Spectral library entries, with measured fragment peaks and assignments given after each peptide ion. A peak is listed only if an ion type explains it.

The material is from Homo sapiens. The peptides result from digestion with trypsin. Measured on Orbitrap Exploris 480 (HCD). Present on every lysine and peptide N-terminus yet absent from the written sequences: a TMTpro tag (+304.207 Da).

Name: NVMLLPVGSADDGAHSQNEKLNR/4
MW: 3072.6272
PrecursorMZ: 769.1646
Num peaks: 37
110.071 20 H immonium
112.087 3 R-NH3 immonium
169.134 40 int PV-CO
175.119 28 y1
197.128 11 int PV
211.144 4 int LP
254.150 8 int PVG
289.162 3 y2
305.215 18 whole tag
341.182 4 int PVGS
402.247 4 y3
419.257 18 b1
490.331 10 a2
518.326 60 b2
621.370 7 a3
646.865 5 y8^2+
649.366 100 b3
715.396 8 y9^2+
734.456 8 a4
762.450 74 b4
770.915 4 y11-NH3^2+
779.424 16 y11^2+
834.549 4 y4
836.937 7 y12^2+
875.534 28 b5
894.450 8 y13^2+
929.970 4 y14^2+
973.483 5 y15^2+
993.488 6 y16-NH3^2+
1001.996 16 y16^2+
1051.535 5 y17^2+
1091.551 3 y18-NH3^2+
1100.055 8 y18^2+
1205.697 3 y7
1292.725 11 y8
1429.787 5 y9
1557.844 3 y11
Confidence: very strong

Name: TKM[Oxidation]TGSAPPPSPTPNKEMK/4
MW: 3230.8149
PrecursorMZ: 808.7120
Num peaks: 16
282.145 22 int PPS
305.214 36 whole tag
451.319 32 y1
480.244 17 int PPSPT
577.299 22 int PPPSPT
582.360 16 y2
612.018 31 y11^3+
615.854 49 b6^2+
651.372 100 b7^2+
677.906 38 y6^2+
711.405 22 y3
776.955 23 y8^2+
868.996 28 y10^2+
917.526 47 y11^2+
1237.740 34 b7-CH4SO
1301.737 16 b7
Confidence: very strong

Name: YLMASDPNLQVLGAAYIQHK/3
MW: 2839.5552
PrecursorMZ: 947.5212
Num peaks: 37
110.071 7 H immonium
136.076 13 Y immonium
184.108 6 int PN-CO
200.103 4 int GAA
200.140 3 int NL-CO
212.103 44 int PN
228.135 6 int NL
242.150 7 int LQ
277.155 4 int YI
294.693 4 y2^2+
305.215 16 whole tag
325.187 15 int PNL
350.210 5 y3-NH3^2+
363.166 3 int GAAY
440.283 5 a1
451.320 41 y1
453.246 13 int PNLQ
468.278 21 b1
476.250 3 int AYIQ
581.362 22 b2
588.379 38 y2
698.428 7 y3-H2O
699.412 15 y3-NH3
712.403 32 b3
716.437 12 y3
783.440 23 b4
829.519 11 y4
870.471 16 b5
967.489 5 b6-H2O
985.498 100 b6
992.583 9 y5
1063.627 6 y6
1191.679 14 y8
1196.594 16 b8
1304.766 10 y9
1309.678 6 b9
1403.836 5 y10
Confidence: very strong